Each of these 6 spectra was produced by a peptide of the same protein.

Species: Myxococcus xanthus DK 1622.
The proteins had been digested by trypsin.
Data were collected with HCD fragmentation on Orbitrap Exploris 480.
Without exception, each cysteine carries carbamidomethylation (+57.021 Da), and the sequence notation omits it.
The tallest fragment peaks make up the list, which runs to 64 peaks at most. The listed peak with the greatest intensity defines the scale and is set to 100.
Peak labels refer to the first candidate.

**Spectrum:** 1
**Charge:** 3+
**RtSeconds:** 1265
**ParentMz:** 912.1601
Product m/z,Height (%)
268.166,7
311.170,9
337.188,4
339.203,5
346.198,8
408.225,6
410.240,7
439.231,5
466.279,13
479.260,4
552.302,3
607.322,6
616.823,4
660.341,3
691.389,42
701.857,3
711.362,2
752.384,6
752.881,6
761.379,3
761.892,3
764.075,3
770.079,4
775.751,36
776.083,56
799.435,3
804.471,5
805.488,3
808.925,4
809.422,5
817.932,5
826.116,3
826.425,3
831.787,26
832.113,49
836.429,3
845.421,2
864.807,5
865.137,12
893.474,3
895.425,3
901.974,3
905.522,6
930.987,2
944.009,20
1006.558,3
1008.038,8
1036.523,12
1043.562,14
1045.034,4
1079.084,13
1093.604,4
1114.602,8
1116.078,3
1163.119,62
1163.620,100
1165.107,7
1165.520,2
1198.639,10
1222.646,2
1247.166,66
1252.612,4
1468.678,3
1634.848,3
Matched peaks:
int. AVP: 268.166
int. APAA: 311.170
int. PAPA: 337.188
b4: 339.203
y6^2: 346.198
int. PAPAA: 408.225
b5: 410.240
int. PAAAQ: 439.231
y4: 466.279
int. PAPAAA: 479.260
y6: 691.389
y7: 804.471
y15-NH3^2: 808.925
y15-NH3^2 iso1: 809.422
y25^3: 864.807
y25^3 iso1: 865.137
y8: 905.522
y17^2: 944.009
y18^2: 1008.038
y19^2: 1043.562
y20^2: 1079.084
y10: 1093.604
y21^2: 1114.602
y22^2: 1163.119
y22^2 iso1: 1163.620
y23^2: 1198.639
y11: 1222.646
y24^2: 1247.166
Candidates, best first:
1. AAVPAPAAAQPRPSVQESTTLPQPPPR | 99%

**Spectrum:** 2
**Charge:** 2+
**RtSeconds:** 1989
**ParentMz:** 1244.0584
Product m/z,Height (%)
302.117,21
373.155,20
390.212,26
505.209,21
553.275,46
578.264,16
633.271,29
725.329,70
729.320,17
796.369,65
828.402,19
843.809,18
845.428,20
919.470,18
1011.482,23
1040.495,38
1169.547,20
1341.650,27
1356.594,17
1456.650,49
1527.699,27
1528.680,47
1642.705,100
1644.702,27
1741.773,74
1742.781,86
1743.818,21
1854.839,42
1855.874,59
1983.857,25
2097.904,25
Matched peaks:
b3-H2O: 302.117
b4-H2O: 373.155
y3: 390.212
b5: 505.209
y4: 553.275
b6: 633.271
y6: 725.329
b7-NH3: 729.320
y7: 796.369
b8-NH3: 828.402
b8: 845.428
y9: 1040.495
y10: 1169.547
y13: 1456.650
y14: 1527.699
y15: 1642.705
y16: 1741.773
y16 iso1: 1742.781
y17: 1854.839
b20: 2097.904
Candidates, best first:
1. M(+15.99)ATANQLVDADTAEMIAGDYGWK | 99%

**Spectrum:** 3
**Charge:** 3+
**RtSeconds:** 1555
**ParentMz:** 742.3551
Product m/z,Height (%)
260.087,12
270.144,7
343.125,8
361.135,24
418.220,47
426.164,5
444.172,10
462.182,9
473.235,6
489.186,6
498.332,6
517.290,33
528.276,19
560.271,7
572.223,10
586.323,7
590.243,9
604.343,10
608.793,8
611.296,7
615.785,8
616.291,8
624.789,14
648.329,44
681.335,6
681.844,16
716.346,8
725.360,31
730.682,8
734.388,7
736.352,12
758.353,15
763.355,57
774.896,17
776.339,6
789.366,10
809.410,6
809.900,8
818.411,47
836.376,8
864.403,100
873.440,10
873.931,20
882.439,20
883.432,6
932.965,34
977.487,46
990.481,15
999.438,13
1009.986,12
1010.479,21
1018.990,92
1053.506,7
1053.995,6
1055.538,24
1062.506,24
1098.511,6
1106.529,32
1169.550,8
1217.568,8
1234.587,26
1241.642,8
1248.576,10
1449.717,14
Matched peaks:
int. SGD: 260.087
b4-H2O: 343.125
b4: 361.135
y3: 418.220
b5-H2O: 444.172
b5: 462.182
int. SKQE: 473.235
y4: 517.290
b11^2: 560.271
b6: 590.243
y10-H2O^2: 608.793
b12-H2O^2: 615.785
b12-H2O^2 iso1: 616.291
b12^2: 624.789
y5: 648.329
b13^2: 681.335
y11^2: 681.844
y12^2: 725.360
precursor-H2O^3: 736.352
y6: 763.355
y13^2: 774.896
b8: 776.339
b15^2: 789.366
y14-H2O^2: 809.410
y14-NH3^2: 809.900
y14^2: 818.411
y7: 864.403
y15-H2O^2: 873.440
y15-NH3^2: 873.931
y15^2: 882.439
y16^2: 932.965
y8: 977.487
y17^2: 990.481
y18-H2O^2: 1009.986
y18-NH3^2: 1010.479
y18^2: 1018.990
y19-H2O^2: 1053.506
y19-NH3^2: 1053.995
y19^2: 1062.506
y9: 1106.529
y10-NH3: 1217.568
y10: 1234.587
b12: 1248.576
y12: 1449.717
Candidates, best first:
1. TSGDTQSVSKQELTDMVWGR | 99%

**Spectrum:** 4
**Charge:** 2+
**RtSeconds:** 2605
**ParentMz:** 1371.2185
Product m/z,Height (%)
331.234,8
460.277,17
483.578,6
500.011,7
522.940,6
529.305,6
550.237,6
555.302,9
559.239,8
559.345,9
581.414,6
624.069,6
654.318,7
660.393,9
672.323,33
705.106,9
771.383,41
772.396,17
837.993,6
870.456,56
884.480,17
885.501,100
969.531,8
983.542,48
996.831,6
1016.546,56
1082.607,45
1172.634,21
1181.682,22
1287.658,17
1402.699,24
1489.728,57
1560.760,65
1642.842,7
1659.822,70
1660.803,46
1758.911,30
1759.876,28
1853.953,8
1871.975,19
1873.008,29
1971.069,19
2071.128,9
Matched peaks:
y3: 331.234
y4: 460.277
b6: 559.239
y5: 559.345
b7-H2O: 654.318
y6: 660.393
b7: 672.323
b8: 771.383
b9: 870.456
y8: 885.501
b10: 983.542
y9: 1016.546
b11: 1082.607
y11: 1172.634
b12: 1181.682
y12: 1287.658
y13: 1402.699
y14: 1489.728
y15: 1560.760
y16: 1659.822
y17: 1758.911
y18-H2O: 1853.953
y18: 1871.975
y19: 1971.069
Candidates, best first:
1. GADVTDIVVLVVASDDGVMPQTVEAIK | 99%

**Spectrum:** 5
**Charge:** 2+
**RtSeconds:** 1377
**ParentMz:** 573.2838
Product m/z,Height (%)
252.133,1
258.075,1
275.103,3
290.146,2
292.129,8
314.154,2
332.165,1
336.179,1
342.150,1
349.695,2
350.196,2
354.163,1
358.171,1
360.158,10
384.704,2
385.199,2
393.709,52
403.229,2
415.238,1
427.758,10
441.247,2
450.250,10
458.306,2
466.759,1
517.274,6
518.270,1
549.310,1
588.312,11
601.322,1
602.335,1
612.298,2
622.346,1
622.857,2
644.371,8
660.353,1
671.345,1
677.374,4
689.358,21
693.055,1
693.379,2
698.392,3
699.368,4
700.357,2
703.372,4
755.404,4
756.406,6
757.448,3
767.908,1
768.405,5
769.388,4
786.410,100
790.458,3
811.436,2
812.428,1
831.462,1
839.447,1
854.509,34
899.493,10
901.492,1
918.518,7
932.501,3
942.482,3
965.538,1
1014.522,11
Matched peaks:
y2: 290.146
a3: 332.165
y6-H2O^2: 336.179
b3-H2O: 342.150
b3: 360.158
y7-H2O^2: 384.704
y7-NH3^2: 385.199
y7^2: 393.709
y3: 403.229
y8-H2O^2: 441.247
y8^2: 450.250
y4: 517.274
y5: 588.312
int. PTANLD: 612.298
y6-H2O: 671.345
y6: 689.358
y7-H2O: 768.405
y7-NH3: 769.388
y7: 786.410
y8: 899.493
y9: 1014.522
Candidates, best first:
1. MDLPTANLDR | 99%

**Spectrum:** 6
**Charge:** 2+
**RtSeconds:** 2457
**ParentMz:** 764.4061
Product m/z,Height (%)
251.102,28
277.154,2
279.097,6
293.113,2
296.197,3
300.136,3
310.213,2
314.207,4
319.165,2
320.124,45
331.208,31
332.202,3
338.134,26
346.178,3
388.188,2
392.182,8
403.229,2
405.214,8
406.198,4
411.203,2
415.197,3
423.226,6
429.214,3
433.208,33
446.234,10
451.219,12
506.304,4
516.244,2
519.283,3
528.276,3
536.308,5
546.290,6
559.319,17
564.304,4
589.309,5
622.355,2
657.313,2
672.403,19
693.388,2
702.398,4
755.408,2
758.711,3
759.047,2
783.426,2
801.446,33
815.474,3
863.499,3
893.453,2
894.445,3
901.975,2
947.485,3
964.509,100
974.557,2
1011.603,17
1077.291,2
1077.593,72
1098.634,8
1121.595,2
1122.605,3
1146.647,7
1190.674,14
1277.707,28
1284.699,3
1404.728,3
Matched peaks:
b2: 251.102
int. IY: 277.154
int. YE: 293.113
int. SII-H2O: 296.197
int. SII: 314.207
b3-H2O: 320.124
y3: 331.208
b3: 338.134
int. IYE-H2O: 388.188
int. IYE: 406.198
a4: 423.226
b4-H2O: 433.208
y4: 446.234
b4: 451.219
int. IIYE: 519.283
a5: 536.308
b5-H2O: 546.290
y5: 559.319
b5: 564.304
y6: 672.403
y7: 801.446
y8-NH3: 947.485
y8: 964.509
y9: 1077.593
y10: 1190.674
y11: 1277.707
Candidates, best first:
1. SYSIIYELIDGVR | 99%
Another precursor seems to contribute: ELWSPVLLWAGGAK/2 at m/z 763.92, with y5 403.229, b3 429.214, b4 516.244, y6 589.309, y8 815.474, y10 1011.603, y11 1098.634

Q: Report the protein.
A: Translation initiation factor IF-2 (infB, Q1DAM6).

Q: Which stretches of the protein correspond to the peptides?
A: AAVPAPAAAQPRPSVQESTTLPQPPPR (197-223), TSGDTQSVSKQELTDMVWGR (442-461), MATANQLVDADTAEMIAGDYGWK (524-546), GADVTDIVVLVVASDDGVMPQTVEAIK (639-665), MDLPTANLDR (681-690), SYSIIYELIDGVR (949-961).

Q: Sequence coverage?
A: covered=120; length=1072 residues; coverage=11%